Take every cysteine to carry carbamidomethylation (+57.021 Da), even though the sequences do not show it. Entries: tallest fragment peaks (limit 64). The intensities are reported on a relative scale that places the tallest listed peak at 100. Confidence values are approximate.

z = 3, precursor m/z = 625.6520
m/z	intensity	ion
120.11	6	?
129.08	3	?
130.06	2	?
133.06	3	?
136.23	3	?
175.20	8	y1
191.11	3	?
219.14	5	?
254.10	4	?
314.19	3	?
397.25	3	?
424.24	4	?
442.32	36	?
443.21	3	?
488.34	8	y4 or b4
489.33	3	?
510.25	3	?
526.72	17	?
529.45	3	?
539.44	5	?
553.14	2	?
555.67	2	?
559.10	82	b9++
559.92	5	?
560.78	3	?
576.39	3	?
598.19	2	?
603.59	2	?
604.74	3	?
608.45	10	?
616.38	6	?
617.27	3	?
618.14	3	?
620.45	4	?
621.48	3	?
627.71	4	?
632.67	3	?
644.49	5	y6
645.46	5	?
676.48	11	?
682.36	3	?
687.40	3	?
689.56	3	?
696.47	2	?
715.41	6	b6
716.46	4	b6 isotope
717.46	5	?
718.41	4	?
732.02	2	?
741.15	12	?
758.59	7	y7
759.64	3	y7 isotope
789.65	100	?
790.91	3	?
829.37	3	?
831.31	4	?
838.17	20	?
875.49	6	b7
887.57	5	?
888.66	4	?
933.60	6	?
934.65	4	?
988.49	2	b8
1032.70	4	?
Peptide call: TRDDQVCLENGVLTVR (99%)
Calculated monoisotopic mass: 1873.9316 Da | Precursor mass error: +1.4 ppm | Matched intensity: 26% | Backbone bonds with an ion: 6 of 15 | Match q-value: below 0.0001 | Protein: MaoC family domain-containing protein (TGME49_229140, A0A125YVZ4) | Precursor neutral mass: 1873.934 Da | Stretches of unproven order: T1-V6, G11-V15

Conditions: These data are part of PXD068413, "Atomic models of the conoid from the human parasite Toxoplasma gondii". Organism(s): Toxoplasma gondii. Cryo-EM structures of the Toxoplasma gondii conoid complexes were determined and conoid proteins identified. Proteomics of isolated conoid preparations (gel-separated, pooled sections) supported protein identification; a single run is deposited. The peptides result from digestion with trypsin. Acquisition was done on Orbitrap Eclipse. Fragment tolerance: 0.5 m/z.